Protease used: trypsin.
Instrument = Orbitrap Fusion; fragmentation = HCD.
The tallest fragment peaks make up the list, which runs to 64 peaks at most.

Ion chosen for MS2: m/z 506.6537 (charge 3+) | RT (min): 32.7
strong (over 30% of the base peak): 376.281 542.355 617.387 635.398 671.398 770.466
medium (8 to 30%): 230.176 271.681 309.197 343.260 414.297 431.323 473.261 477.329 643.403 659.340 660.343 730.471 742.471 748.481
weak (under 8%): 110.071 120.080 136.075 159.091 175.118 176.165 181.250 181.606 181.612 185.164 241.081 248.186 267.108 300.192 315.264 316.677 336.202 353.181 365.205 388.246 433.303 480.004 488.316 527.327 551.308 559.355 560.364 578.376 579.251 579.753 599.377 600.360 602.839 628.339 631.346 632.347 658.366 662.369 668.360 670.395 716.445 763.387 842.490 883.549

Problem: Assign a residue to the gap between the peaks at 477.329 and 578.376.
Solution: Gap of 101.047 observed, consistent with residue mass 101.048 for threonine (T).

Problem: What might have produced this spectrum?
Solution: (tmt)-LAQEVLGTTK(tmt) (0.99)

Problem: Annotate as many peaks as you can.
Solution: 671.398: b4; 542.355: b3; 635.398: y4; 770.466: b5; 376.281: y1; 617.387: y4-H2O; 414.297: b2; 309.197: y4-H2O^2; 730.471: y5-H2O; 477.329: y2; 343.260: b1; 643.403: a4; 748.481: y5; 742.471: a5; 578.376: y3; 315.264: a1; 883.549: b6; 560.364: y3-H2O

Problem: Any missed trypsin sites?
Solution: Zero.